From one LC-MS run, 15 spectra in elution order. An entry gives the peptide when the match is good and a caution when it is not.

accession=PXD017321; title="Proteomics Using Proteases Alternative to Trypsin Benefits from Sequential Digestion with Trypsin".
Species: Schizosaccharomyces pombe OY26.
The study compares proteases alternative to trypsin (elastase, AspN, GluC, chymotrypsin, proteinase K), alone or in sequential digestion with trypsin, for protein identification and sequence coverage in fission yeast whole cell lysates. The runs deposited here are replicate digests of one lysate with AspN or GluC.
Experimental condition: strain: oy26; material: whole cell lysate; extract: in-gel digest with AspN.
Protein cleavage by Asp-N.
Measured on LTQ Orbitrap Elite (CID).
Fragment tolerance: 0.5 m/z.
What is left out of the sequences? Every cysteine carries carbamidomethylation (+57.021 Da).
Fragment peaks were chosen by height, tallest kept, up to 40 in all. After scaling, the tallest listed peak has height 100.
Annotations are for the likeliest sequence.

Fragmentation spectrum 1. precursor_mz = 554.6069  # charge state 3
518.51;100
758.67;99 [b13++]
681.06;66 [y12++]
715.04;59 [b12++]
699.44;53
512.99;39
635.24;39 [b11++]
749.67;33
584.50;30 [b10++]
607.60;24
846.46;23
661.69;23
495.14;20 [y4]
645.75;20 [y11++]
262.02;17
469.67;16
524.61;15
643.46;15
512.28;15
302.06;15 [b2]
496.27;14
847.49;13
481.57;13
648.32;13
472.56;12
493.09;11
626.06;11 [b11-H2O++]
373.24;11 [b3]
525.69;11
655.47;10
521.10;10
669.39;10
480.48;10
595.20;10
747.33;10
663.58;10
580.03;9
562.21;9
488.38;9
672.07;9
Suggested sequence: DWAPKSNRIVTCSQ
How sure: 90%
Could also be: none
Mass error: -0.2 ppm

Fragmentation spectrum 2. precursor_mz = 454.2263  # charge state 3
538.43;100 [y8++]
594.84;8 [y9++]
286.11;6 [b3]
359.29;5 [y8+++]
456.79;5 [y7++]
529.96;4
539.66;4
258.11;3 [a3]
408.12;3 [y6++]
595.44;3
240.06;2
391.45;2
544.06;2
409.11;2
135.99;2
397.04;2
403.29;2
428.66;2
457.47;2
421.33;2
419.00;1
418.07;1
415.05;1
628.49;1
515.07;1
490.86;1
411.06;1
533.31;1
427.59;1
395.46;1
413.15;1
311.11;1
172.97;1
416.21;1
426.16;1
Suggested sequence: DGIYPGRYTYR
How sure: 90%
Could also be: none
Mass error: -0.1 ppm

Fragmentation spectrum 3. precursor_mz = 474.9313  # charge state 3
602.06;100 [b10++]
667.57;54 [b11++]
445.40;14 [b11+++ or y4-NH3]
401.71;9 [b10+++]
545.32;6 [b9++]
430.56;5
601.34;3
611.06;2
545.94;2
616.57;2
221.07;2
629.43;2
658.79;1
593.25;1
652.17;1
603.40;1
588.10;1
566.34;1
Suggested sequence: DKPKHIEIQLMA
How sure: 90%
Could also be: none
Mass error: +1.4 ppm

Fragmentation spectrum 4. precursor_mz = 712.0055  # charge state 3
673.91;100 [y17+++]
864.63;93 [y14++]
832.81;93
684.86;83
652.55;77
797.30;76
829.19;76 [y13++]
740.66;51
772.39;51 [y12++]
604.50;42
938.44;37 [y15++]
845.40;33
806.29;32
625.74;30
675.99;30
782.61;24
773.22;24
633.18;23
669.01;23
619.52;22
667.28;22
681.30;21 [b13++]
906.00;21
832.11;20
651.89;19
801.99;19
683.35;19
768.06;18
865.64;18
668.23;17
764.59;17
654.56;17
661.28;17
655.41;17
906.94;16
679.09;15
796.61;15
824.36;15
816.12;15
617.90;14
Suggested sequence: DGSFAINKGIRMARQM[+15.9949]YC
How sure: 70%
Could also be: DGSFAINKGIRM[+15.9949]ARQMYC 20%
The doubt is over which residue is modified.

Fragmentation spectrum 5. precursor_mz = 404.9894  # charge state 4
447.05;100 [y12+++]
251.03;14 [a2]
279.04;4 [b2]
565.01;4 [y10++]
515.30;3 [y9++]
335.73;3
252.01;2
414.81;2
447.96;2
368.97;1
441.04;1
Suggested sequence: DYPIVGISKVERLK
How sure: 90%
Could also be: none
Mass error: -0.8 ppm

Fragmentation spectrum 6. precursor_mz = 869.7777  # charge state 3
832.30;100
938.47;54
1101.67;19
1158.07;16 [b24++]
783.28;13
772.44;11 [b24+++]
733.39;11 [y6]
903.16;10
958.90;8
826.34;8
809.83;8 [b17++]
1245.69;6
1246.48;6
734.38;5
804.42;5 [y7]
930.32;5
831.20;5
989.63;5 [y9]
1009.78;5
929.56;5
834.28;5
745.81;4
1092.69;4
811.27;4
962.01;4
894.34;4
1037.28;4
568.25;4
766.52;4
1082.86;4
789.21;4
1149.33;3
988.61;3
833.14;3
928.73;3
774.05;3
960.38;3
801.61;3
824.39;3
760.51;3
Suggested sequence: DKNTAFGGNSVKAASGINAAPTQLQF
How sure: 90%
Could also be: none
Mass error: +0.9 ppm

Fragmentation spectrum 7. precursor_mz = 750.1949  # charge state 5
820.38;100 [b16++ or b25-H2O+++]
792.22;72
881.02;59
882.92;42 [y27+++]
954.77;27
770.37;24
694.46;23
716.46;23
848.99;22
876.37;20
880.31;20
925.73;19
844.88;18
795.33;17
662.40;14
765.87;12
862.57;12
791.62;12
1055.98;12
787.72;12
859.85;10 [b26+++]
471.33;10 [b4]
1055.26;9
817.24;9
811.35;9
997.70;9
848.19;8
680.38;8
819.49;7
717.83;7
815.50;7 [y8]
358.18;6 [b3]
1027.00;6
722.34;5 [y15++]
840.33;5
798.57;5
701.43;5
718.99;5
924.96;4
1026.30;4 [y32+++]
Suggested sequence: DIEIISSESGAPEVVLHGEAAKAATTAGVKSVSVSISH
How sure: 90%
Could also be: none
Mass error: +0.2 ppm

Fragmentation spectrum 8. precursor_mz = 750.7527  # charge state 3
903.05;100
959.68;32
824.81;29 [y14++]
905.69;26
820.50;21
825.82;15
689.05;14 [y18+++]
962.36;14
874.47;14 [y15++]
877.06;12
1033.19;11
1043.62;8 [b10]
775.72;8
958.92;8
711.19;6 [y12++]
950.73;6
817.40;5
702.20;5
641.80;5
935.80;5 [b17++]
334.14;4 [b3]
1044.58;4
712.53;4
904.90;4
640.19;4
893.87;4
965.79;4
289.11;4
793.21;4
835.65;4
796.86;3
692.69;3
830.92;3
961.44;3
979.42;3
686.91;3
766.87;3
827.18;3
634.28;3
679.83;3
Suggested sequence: DAFLGVVQGRYPPSRILSKF
How sure: 90%
Could also be: none
Mass error: +1.9 ppm

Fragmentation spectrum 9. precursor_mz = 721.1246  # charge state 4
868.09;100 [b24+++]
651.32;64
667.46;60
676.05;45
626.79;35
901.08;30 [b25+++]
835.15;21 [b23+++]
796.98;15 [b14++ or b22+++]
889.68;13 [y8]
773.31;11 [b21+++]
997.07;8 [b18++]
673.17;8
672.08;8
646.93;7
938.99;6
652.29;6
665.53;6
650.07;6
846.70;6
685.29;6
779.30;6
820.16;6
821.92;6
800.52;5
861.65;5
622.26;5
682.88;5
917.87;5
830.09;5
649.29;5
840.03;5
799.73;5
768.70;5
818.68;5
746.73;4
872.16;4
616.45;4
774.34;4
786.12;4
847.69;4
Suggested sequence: DHLKPEVVM[+15.9949]EVVEATKGNPNIANVVY
How sure: 90%
Could also be: none
Mass error: +0.1 ppm

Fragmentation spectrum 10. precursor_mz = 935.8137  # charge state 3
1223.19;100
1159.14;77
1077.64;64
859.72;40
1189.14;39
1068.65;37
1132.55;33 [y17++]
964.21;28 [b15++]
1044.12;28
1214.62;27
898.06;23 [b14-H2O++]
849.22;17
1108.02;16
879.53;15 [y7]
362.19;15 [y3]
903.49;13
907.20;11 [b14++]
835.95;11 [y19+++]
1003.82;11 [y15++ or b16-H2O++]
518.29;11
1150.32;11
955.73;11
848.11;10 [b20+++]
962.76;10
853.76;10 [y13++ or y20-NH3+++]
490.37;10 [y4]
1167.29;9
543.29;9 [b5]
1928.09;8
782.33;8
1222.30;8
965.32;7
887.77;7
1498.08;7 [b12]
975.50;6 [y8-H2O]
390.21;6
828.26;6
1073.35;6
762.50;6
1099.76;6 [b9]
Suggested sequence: DDAKLKEWIIEREWNPEYKPFV
How sure: 90%
Could also be: none
Mass error: +0.7 ppm

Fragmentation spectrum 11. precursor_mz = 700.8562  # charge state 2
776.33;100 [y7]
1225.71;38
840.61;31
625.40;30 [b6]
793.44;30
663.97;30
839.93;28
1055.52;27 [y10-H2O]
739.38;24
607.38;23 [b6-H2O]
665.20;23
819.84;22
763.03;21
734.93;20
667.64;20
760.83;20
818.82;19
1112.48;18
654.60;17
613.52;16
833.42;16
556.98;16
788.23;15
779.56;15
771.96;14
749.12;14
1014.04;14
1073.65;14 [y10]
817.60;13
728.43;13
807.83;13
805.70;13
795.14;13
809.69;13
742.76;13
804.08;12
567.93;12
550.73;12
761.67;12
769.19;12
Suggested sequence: DVLPTVTWGTSPQ
How sure: 45%
Could also be: none

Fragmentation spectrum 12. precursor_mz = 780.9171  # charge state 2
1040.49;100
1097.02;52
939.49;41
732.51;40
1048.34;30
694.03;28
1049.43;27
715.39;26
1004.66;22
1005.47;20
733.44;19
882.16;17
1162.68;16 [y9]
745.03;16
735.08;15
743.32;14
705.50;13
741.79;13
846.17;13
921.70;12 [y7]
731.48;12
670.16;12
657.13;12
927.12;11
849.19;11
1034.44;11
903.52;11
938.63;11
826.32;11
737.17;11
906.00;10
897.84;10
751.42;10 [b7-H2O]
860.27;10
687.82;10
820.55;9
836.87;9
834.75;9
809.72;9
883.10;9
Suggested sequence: DPSVLQEYLLIDR
How sure: 75%
Could also be: none

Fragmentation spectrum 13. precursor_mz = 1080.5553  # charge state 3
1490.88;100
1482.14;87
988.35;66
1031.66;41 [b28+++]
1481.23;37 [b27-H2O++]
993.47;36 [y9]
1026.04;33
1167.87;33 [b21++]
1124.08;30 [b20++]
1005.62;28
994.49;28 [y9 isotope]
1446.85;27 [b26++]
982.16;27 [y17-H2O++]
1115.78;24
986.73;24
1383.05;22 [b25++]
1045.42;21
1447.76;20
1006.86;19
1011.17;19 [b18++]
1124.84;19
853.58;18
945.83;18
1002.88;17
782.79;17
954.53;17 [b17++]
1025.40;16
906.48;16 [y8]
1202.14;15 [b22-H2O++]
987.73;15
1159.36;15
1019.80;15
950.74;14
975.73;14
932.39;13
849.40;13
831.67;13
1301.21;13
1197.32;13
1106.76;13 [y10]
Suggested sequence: DDLQSKLSVVSSEYENLLLISSQTNKSLE
How sure: 90%
Could also be: none
Mass error: -0.5 ppm

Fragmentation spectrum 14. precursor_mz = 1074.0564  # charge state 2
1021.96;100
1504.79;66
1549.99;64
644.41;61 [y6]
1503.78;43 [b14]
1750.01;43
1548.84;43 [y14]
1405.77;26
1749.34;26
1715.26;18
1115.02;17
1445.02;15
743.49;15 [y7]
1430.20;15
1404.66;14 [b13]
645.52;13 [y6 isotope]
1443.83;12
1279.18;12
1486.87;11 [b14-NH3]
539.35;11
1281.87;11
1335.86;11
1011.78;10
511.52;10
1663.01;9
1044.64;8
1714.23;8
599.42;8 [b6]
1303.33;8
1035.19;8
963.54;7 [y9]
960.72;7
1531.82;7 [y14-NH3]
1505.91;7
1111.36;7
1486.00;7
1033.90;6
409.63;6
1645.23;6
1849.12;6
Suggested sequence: DLAVSLPNCLTGYVPITNIS
How sure: 90%
Could also be: none
Mass error: +0.1 ppm

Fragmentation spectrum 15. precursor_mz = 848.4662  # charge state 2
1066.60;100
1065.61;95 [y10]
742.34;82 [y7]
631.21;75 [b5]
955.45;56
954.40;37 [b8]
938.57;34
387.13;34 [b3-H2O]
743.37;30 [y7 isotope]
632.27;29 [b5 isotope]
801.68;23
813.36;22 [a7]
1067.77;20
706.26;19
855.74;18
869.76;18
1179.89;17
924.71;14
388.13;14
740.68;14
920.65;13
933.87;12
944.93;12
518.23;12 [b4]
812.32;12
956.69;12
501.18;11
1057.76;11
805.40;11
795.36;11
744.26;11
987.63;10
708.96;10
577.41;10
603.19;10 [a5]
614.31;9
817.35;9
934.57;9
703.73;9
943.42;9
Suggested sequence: DECLLPLLPALLSEL
How sure: 90%
Could also be: none
Mass error: +0.8 ppm